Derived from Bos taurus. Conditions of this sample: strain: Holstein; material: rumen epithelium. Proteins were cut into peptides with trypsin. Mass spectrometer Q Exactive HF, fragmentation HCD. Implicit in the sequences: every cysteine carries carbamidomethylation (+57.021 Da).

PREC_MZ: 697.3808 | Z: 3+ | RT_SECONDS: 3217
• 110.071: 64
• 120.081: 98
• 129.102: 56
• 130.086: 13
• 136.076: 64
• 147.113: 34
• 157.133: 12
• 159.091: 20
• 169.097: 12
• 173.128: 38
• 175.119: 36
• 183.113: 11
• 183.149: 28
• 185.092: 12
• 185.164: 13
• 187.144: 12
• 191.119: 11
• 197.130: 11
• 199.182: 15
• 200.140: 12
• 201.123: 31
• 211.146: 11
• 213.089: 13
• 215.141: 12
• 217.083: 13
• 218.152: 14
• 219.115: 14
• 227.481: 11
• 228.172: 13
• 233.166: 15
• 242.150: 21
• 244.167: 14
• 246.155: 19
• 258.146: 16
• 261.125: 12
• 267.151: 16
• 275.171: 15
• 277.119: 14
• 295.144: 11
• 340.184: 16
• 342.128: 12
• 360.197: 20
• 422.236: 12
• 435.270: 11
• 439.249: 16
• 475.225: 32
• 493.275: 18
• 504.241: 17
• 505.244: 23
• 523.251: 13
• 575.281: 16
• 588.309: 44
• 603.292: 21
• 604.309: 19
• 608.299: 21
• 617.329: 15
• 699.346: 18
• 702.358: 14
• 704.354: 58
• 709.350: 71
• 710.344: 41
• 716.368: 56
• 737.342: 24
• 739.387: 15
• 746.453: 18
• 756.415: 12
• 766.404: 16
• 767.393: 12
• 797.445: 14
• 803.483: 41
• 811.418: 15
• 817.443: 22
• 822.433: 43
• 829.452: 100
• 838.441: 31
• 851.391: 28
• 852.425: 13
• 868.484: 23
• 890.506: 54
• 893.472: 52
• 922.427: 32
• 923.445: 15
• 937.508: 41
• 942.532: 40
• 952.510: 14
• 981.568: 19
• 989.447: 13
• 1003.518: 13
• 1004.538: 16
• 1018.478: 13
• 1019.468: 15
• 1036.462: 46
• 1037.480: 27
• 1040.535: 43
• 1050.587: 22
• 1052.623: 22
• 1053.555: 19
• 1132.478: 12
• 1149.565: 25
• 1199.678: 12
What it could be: {"VKPSSPQGGVLFAITDAFQK": "99%"}
Molecular formula: C96H152N24O28; Calculated mass: 2089.1208 Da; Explained intensity: 26%; Cleavages seen: 12 of 19; Source protein: Collagen type XV alpha 1 chain (COL15A1, F1MUC5); Location: 93-112; Taxon: Bos taurus; Stretches of unproven order: V1-K2, P3-G9
Peaks accounted for: {"147.113": "y1 +K", "275.171": "y2 +Q", "422.236": "y3 +F", "493.275": "y4 +A", "608.299": "y5 +D", "709.350": "y6 +T", "822.433": "y7 +I", "893.472": "y8 +A", "1040.535": "y9 +F", "228.172": "b2 +VK", "838.441": "b9", "937.508": "b10 +V", "1050.587": "b11 +L", "129.102": "y1-H2O", "130.086": "y1-NH3", "258.146": "y2-NH3", "739.387": "y14-NH3^2+", "211.146": "b2-NH3", "120.081": "imm. F"}
Likely co-fragmented peptide: IHTATVDNANLLLQIDNAR (3+, m/z 698.05): y1 175.119, y2 246.155, y3 360.197, y4 475.225, y5 588.309, y6 716.368, y7 829.452, y8 942.532